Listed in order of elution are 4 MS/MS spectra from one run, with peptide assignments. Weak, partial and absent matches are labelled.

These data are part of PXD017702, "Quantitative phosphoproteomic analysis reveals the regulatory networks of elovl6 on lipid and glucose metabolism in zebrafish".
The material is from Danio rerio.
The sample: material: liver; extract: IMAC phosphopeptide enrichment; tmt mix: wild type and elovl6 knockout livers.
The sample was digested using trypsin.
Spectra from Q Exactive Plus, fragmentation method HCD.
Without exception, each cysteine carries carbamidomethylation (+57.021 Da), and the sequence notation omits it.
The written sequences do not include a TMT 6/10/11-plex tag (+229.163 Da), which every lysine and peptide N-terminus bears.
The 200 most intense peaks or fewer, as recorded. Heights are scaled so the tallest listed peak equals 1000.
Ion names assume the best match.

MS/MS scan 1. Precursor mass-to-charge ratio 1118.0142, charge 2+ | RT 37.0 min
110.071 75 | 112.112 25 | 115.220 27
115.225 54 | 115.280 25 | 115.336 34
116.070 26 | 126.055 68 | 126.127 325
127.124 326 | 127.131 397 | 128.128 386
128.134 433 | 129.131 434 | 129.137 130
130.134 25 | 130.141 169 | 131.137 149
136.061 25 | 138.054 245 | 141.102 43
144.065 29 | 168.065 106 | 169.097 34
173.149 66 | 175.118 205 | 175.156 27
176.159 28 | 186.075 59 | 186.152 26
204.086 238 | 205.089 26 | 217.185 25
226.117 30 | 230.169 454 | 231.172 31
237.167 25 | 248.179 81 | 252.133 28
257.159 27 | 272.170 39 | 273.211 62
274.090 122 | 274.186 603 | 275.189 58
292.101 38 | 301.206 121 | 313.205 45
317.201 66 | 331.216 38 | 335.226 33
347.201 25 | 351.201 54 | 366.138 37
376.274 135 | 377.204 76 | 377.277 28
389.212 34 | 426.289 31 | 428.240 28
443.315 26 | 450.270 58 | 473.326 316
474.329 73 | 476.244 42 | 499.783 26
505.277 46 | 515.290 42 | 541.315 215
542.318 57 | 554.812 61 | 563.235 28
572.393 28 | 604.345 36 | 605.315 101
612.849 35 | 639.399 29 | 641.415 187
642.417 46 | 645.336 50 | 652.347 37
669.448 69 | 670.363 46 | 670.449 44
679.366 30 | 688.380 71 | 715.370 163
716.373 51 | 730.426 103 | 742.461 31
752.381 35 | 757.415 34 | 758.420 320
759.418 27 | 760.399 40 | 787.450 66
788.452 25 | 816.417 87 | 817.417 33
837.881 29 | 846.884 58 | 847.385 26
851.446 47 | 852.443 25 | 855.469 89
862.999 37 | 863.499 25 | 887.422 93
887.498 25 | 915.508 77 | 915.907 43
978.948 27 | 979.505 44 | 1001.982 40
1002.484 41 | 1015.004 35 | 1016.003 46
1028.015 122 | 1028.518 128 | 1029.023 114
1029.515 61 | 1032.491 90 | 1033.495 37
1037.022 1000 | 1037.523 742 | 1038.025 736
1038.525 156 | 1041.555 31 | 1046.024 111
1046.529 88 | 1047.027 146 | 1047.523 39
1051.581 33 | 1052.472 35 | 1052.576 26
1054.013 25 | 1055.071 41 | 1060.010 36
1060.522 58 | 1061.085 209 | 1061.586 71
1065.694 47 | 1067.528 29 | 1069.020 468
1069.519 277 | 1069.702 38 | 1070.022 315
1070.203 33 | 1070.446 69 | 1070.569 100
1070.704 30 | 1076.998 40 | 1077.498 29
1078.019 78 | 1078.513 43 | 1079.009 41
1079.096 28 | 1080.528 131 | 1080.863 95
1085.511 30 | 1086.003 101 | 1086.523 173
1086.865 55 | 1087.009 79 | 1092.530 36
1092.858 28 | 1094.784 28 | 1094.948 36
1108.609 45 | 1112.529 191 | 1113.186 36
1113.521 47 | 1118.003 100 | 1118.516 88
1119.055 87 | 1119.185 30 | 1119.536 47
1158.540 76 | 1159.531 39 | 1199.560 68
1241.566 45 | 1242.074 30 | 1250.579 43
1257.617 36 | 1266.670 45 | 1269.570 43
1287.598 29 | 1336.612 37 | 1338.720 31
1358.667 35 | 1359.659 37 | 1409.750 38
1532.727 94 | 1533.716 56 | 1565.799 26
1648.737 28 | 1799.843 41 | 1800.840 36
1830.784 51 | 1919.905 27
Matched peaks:
y2	274.19
precursor-H3PO4^2+	1069.02
intact tag	230.17
reporter	129.13
reporter	128.13
reporter	127.13
reporter	128.13
reporter	127.12
reporter	126.13
precursor-H3PO4^2+ 2nd isotope	1070.02
precursor-H3PO4^2+ isotope	1069.52
b3-CH4SO	541.32
y1	175.12
reporter	130.14
y6	715.37
reporter	131.14
reporter	129.14
b3	605.32
precursor-CH4SO^2+	1086.00
precursor^2+	1118.00
y14-H3PO4	1532.73
y9	1032.49
y7	816.42
b6-CH4SO	915.51
y11-H3PO4	1158.54
b1	377.20
b4-CH4SO	688.38
b5-CH4SO	787.45
y2 isotope	275.19
b3-CH4SO isotope	542.32
y6 isotope	716.37
b5	851.45
b6	979.51
y9 isotope	1033.50
b4	752.38
y3	389.21
y7 isotope	817.42
intact tag isotope	231.17
b2-CH4SO	426.29
y2-NH3	257.16
b5 isotope	852.44
reporter	130.13
b5-CH4SO isotope	788.45
Peptide call: M[Oxidation]LDFVQGS[Phospho]SETPQTDVR [95%]
Modifications: oxidation on M1 and phosphorylation on S8; Cleavages seen: 11 of 16; Protein's organism: Danio rerio; Precursor neutral mass: 2234.014 Da

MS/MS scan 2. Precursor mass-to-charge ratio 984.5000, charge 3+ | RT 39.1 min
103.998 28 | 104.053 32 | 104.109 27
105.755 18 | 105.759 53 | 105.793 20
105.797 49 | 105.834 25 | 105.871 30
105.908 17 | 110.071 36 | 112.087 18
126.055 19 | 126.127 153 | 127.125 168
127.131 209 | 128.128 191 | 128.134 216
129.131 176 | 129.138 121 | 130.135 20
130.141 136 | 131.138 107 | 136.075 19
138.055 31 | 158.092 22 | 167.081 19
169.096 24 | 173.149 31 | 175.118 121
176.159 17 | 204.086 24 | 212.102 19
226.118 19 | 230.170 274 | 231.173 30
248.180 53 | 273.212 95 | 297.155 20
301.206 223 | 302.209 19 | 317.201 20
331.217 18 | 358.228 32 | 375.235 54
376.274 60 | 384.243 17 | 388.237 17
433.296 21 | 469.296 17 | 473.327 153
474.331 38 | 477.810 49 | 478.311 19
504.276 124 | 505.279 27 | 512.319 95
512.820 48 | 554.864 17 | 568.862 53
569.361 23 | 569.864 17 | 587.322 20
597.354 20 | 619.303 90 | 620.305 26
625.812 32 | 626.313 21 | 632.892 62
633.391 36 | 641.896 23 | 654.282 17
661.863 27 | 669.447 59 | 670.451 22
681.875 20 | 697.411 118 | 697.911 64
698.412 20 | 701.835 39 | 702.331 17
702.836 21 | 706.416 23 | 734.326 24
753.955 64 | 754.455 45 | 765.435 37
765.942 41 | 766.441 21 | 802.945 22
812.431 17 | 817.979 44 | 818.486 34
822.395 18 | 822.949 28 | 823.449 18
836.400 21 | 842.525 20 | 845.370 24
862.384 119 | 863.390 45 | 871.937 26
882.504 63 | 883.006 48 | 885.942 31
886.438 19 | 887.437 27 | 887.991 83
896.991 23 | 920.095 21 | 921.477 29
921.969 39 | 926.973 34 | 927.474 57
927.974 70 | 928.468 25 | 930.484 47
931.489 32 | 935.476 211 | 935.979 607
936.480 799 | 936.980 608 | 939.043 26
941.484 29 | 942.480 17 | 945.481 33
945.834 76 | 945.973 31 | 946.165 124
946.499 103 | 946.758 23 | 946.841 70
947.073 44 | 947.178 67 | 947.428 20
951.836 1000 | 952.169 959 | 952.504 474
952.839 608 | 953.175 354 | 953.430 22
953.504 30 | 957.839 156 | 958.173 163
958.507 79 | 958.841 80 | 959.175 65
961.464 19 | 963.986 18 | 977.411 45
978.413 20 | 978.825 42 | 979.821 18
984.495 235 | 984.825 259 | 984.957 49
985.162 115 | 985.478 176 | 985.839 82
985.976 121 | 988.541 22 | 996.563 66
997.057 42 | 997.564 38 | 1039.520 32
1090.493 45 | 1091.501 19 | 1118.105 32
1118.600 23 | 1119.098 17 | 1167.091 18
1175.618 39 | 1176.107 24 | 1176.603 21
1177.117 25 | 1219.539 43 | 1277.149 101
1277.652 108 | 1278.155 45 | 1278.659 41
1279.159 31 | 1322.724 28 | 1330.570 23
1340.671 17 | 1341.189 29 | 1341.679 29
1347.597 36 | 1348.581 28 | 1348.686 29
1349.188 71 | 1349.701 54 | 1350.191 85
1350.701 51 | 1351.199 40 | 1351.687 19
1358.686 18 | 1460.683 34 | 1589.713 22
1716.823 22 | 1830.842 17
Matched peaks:
precursor-H3PO4^3+	951.84
precursor-H3PO4^3+ isotope	952.17
precursor-H3PO4^3+ 3rd isotope	952.84
precursor-H3PO4^3+ 2nd isotope	952.50
intact tag	230.17
precursor^3+ isotope	984.83
precursor^3+	984.50
b1	301.21
reporter	128.13
reporter	127.13
reporter	128.13
reporter	129.13
reporter	127.13
reporter	126.13
reporter	130.14
y4	504.28
y1	175.12
reporter	129.14
y7	862.38
b9-H3PO4^2+	697.41
precursor^3+ 2nd isotope	985.16
y20-H3PO4^2+ isotope	1277.65
reporter	131.14
y20-H3PO4^2+	1277.15
a1	273.21
b6-H3PO4^2+	512.32
y5	619.30
b14-H3PO4^2+	996.56
b9-H3PO4^2+ isotope	697.91
b10-H3PO4^2+	753.96
b12-H3PO4^2+	882.50
b8-H3PO4^2+	632.89
y3	375.24
b7-H3PO4^2+	568.86
b5^2+	477.81
b12-H3PO4^2+ isotope	883.01
b6-H3PO4^2+ isotope	512.82
y8	977.41
y20-H3PO4^2+ 2nd isotope	1278.16
y9	1090.49
b10-H3PO4^2+ isotope	754.46
y7 isotope	863.39
b11-H3PO4^2+	817.98
y10	1219.54
precursor-NH3^3+	978.83
b14-H3PO4^2+ isotope	997.06
y20-H3PO4^2+ 3rd isotope	1278.66
b17-H3PO4^2+	1175.62
b14-H3PO4^2+ 2nd isotope	997.56
b8-H3PO4^2+ isotope	633.39
y11	1347.60
y12	1460.68
b11-H3PO4^2+ isotope	818.49
b16-H3PO4^2+	1118.11
intact tag isotope	231.17
y4 isotope	505.28
y5 isotope	620.31
b13-H3PO4^2+	939.04
y6	734.33
int PA	169.10
y7-NH3	845.37
a4	569.36
b16-H3PO4^2+ isotope	1118.60
y11-NH3	1330.57
y1-NH3	158.09
y13	1589.71
b10^2+	802.95
y8 isotope	978.41
int PAQ	297.16
b8^2+	681.88
reporter	130.14
b4	597.35
b9-H3PO4^2+ 2nd isotope	698.41
b5^2+ isotope	478.31
b1 isotope	302.21
y9 isotope	1091.50
immonium R-NH3	112.09
b16^2+	1167.09
b3	469.30
b16-H3PO4^2+ 2nd isotope	1119.10
Peptide call: APAQKS[Phospho]LQEIQELDQDDESLR [99%]
Modifications: phosphorylation on S6; Cleavages seen: 16 of 20; Protein's organism: Danio rerio; Precursor neutral mass: 2950.478 Da

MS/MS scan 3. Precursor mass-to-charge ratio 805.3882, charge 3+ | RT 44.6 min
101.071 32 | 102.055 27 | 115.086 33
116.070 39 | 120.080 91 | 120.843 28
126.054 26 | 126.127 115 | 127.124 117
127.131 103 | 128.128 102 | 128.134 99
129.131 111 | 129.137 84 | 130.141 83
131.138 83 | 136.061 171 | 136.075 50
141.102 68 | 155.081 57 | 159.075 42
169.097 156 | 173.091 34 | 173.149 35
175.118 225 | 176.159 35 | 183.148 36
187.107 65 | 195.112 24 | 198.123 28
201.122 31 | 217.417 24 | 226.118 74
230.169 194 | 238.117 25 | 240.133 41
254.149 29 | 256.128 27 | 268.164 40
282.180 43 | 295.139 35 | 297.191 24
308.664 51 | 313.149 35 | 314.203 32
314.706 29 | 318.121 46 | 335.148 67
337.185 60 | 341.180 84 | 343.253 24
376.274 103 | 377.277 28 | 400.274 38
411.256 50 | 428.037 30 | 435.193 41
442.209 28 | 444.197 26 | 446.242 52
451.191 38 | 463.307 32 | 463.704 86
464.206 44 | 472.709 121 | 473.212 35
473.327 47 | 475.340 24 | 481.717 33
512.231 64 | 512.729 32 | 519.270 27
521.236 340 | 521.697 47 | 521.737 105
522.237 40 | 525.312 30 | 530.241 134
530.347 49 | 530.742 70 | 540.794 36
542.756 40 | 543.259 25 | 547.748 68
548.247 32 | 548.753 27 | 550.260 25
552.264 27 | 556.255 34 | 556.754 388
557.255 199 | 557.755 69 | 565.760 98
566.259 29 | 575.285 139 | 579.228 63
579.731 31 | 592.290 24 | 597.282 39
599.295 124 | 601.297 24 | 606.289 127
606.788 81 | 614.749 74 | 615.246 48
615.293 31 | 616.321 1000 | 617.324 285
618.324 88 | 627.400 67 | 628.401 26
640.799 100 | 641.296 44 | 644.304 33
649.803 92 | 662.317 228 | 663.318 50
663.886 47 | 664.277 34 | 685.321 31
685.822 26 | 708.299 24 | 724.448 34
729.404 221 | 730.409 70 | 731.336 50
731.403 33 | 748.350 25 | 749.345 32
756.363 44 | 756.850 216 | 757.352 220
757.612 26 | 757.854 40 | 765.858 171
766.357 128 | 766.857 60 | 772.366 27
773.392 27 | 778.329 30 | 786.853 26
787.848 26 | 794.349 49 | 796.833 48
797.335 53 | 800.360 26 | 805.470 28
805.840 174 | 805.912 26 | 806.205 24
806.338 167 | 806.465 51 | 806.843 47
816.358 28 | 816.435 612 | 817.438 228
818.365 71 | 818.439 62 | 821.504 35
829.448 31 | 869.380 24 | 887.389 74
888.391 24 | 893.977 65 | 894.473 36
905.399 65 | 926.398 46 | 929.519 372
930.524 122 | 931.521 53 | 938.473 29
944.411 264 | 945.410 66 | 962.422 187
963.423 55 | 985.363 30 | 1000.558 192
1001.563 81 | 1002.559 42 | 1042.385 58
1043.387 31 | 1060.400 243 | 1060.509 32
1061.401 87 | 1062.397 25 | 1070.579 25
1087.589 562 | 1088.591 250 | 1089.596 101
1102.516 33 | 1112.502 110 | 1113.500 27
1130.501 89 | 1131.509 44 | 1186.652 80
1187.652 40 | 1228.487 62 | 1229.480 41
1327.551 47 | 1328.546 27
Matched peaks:
y5	616.32
y7	816.44
y10	1087.59
y8	929.52
y5 isotope	617.32
y10 isotope	1088.59
b8	1060.40
y7 isotope	817.44
b4	662.32
y1	175.12
y6	729.40
intact tag	230.17
y9	1000.56
b8-H3PO4	962.42
int PA	169.10
b3	575.29
y5-NH3	599.30
y8 isotope	930.52
reporter	127.12
reporter	126.13
reporter	129.13
reporter	127.13
reporter	128.13
y10 2nd isotope	1089.60
reporter	128.13
b10-H3PO4	1130.50
y5 2nd isotope	618.32
b8 isotope	1061.40
reporter	129.14
reporter	130.14
reporter	131.14
y9 isotope	1001.56
y11	1186.65
int GPA	226.12
b6-H3PO4	818.37
y6 isotope	730.41
int PA-CO	141.10
y2	335.15
int VS	187.11
b7-H3PO4	905.40
b10	1228.49
y7 2nd isotope	818.44
b8-H2O	1042.39
int GP	155.08
b8-H3PO4 isotope	963.42
y8 2nd isotope	931.52
b2	446.24
y5^2+	308.66
int LSIP	411.26
b4 isotope	663.32
b5-H2O	731.34
b11	1327.55
y2-NH3	318.12
b10-H3PO4 isotope	1131.51
int IPA	282.18
y9 2nd isotope	1002.56
int SA	159.08
b10 isotope	1229.48
y11 isotope	1187.65
int PAV	268.16
int SGPA	313.15
b4-H2O	644.30
int LSI	314.20
b5	749.35
b8-H2O isotope	1043.39
int LS	201.12
b7-H2O	985.36
int PAIC	442.21
b11 isotope	1328.55
immonium E	102.06
y4	519.27
b8 2nd isotope	1062.40
Peptide call: SEESSS[Phospho]SGPAVSALSIPAICR [70%] / SEESSSS[Phospho]GPAVSALSIPAICR [20%] / SEESS[Phospho]SSGPAVSALSIPAICR [10%]
Protein's organism: Danio rerio; Precursor neutral mass: 2413.143 Da

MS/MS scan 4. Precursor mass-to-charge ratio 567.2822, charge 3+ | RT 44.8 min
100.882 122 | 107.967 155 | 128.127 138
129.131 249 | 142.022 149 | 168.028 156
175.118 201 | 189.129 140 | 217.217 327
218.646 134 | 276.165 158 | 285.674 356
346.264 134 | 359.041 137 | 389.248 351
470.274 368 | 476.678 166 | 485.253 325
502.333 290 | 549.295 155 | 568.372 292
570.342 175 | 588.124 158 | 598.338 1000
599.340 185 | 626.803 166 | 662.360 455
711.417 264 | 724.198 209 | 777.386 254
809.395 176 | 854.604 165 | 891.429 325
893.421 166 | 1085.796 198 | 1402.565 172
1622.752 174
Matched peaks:
b4-H3PO4	598.34
y5	662.36
y3	389.25
y7	891.43
b3-H3PO4	485.25
y4	502.33
b5-H3PO4	711.42
y6	777.39
reporter	129.13
y1	175.12
b4-H3PO4 isotope	599.34
b5	809.40
y2	276.17
reporter	128.13
Peptide call: ADS[Phospho]LLNDCILTR [99%]
Modifications: phosphorylation on S3; Cleavages seen: 7 of 11; Protein's organism: Danio rerio; Precursor neutral mass: 1698.825 Da